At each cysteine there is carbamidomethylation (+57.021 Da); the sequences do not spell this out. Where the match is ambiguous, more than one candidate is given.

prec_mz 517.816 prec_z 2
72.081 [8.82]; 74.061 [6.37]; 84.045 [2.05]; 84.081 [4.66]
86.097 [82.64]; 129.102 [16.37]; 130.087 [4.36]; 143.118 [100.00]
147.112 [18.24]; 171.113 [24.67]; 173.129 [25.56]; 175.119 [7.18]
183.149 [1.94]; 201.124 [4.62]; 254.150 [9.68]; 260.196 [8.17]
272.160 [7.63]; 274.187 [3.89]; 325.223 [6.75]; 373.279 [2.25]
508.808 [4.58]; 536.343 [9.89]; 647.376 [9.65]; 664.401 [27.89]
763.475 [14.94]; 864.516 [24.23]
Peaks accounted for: 143.118 a(2), 86.097 imm. L/I, 664.401 y(5), 173.129 int TV-CO, 171.113 b(2), 864.516 y(7), 147.112 y(1), 129.102 y(1)-H2O, 763.475 y(6), 536.343 y(4), 254.150 b(3)-H2O, 647.376 y(5)-NH3, 72.081 imm. V, 260.196 y(2), 272.160 b(3), 74.061 imm. T, 84.081 imm. K-NH3, 201.124 int TV, 508.808 precursor-H2O(2+), 130.087 y(1)-NH3, 373.279 y(3), 84.045 imm. Q-NH3
Likeliest peptide: GLTVQYLLK (confidence 0.99)
Theoretical neutral mass: 1033.6172 Da
Backbone bonds with an ion: 7 of 8
Source protein: NADPH:quinone reductase (qor-I, Q88RQ7)
Residues: 125-133
Organism: Pseudomonas putida
Order not fixed by the main ion series: G1-L2

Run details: Sample origin: Pseudomonas putida KT2440. The digestion used trypsin. The instrument used was LTQ Orbitrap XL.